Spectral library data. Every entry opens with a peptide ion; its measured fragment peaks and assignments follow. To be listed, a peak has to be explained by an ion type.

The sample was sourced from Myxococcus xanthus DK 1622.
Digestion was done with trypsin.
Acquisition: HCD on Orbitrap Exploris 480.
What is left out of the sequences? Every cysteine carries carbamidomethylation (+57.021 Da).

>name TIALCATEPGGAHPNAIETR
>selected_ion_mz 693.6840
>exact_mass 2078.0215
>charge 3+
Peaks
[276.166,153] y2
[286.176,553] b3
[345.160,124] ALC internal
[561.790,119] y11++
[610.313,999] y12++
[665.823,79] y13-H2O++
[666.326,99] y13-NH3++
[674.836,101] y13++
[725.357,262] y14++
[760.876,322] y15++
[800.428,324] y7
[832.376,86] y16-NH3++
[840.893,429] y16++
[932.955,254] y18++
[937.491,86] y8
[1122.571,74] y11
[1219.619,354] y12
Assignment confidence: 0.99

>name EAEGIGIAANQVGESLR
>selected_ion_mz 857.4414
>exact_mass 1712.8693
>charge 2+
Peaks
[258.109,46] AEG internal
[312.120,75] b3-H2O
[330.129,41] b3
[369.141,138] b4-H2O
[371.192,51] AEGI internal
[375.236,101] y3
[387.151,136] b4
[472.241,153] a5
[482.224,83] b5-H2O
[500.234,75] b5
[529.261,50] a6
[539.245,141] b6-H2O
[557.258,121] b6
[561.301,212] y5
[652.332,68] b7-H2O
[660.370,121] y6
[670.343,57] b7
[788.425,74] y7
[902.469,232] y8
[973.507,392] y9
[1044.545,905] y10
[1157.629,186] y11
[1197.619,47] y12-NH3
[1214.651,999] y12
[1327.733,53] y13
[1384.760,95] y14
Assignment confidence: 0.99

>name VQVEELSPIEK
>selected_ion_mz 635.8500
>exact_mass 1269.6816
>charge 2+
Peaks
[276.156,60] y2
[327.203,135] b3
[486.294,364] y4
[573.325,258] y5
[577.309,127] y10-H2O++
[627.338,111] parent-NH3++
[686.412,160] y6
[815.452,220] y7
[944.494,527] y8
[1043.563,999] y9
[1154.591,113] y10-NH3
Assignment confidence: 0.99

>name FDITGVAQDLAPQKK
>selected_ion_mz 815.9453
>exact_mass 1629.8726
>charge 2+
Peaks
[258.145,58] TGV internal
[263.103,361] b2
[275.208,108] y2
[330.168,53] DIT internal
[354.214,188] PQK internal
[376.188,151] b3
[387.191,58] DITG internal
[459.224,85] b4-H2O
[477.235,161] b4
[499.788,53] y9++
[500.320,958] y4
[506.262,53] a5
[516.244,65] b5-H2O
[534.257,129] b5
[571.357,224] y5
[577.831,139] y11++
[605.329,113] a6
[615.309,66] b6-H2O
[628.355,392] y12++
[633.325,155] b6
[684.443,182] y6
[684.897,277] y13++
[704.358,71] b7
[742.414,63] y14++
[799.470,202] y7
[806.941,60] parent-H2O++
[910.499,100] y8-NH3
[927.526,283] y8
[947.445,68] b9
[998.564,999] y9
[1097.632,183] y10
[1131.568,84] b11
[1154.654,622] y11
[1255.702,477] y12
Assignment confidence: 0.99

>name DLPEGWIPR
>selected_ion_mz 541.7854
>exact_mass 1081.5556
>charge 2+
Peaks
[255.145,28] y2-NH3
[272.172,122] y2
[284.125,50] PEG internal
[385.256,71] y3
[418.726,47] y7-H2O++
[427.730,999] y7++
[470.203,32] PEGW internal
[571.336,63] y4
[583.284,22] PEGWI internal
[628.357,505] y5
[739.391,21] y6-H2O
[757.399,305] y6
[836.444,10] y7-H2O
[854.452,489] y7
Assignment confidence: 0.99